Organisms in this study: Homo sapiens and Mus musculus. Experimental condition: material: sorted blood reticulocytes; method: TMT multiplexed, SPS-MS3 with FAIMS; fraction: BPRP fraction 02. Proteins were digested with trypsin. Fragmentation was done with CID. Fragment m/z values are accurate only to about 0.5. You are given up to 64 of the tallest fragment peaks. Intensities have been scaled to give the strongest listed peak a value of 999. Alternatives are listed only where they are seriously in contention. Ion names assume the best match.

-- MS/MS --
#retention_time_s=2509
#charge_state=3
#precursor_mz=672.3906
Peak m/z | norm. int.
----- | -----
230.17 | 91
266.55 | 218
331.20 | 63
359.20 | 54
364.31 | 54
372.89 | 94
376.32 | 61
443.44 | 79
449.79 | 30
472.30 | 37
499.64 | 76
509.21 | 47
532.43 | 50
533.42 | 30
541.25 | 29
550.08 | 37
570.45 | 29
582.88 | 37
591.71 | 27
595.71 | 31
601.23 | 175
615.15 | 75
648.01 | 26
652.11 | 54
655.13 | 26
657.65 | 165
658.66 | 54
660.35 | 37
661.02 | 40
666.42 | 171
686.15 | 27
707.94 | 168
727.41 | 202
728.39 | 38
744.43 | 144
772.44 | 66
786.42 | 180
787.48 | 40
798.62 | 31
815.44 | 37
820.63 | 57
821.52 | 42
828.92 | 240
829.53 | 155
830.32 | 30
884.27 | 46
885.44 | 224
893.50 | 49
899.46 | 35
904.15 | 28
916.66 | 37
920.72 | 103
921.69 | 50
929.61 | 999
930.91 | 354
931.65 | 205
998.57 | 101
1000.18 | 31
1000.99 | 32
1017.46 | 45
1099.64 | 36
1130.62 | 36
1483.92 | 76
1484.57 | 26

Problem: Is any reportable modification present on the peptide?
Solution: Yes, the peptide is modified: a TMT 6/10/11-plex tag on the N-terminus and a TMT 6/10/11-plex tag on K14.

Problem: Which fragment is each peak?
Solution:
y1 +K[TMT6plex] 376.32
y2 +R 532.43
y2^2+ 266.55
y4 +PD 744.43
y4^2+ 372.89
y5 +A 815.44
y6 +T 916.66
y7 +T 1017.46
y8 +L 1130.62
y11^2+ +ANV 707.94
y12^2+ +E 772.44
y13^2+ +L 828.92
b2 +[TMT6plex]-EL 472.30
b5 +EAN 786.42
b6 +V 885.44
b7 +L 998.57
b8 +T 1099.64
b12 1483.92
y4-NH3 727.41
b8-H2O^2+ 541.25
a1 331.20
b3 or b9^2+ 601.23
precursor-H2O^3+ 666.42
y4-NH3 isotope 728.39
b5 isotope 787.48

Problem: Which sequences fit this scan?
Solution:
1) [TMT6plex]-ELEANVLTTAPDRK[TMT6plex] 0.99

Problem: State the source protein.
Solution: Structural maintenance of chromosomes protein 4 (Smc4, Q8CG47, Mus musculus), residues 839 to 852.

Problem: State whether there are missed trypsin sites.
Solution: Cleavage did not occur after R13; the total is 1.

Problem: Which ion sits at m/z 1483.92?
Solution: m/z 1483.92 is identified as b12, representing the first 12 residues (ELEANVLTTAPD), charge 1+.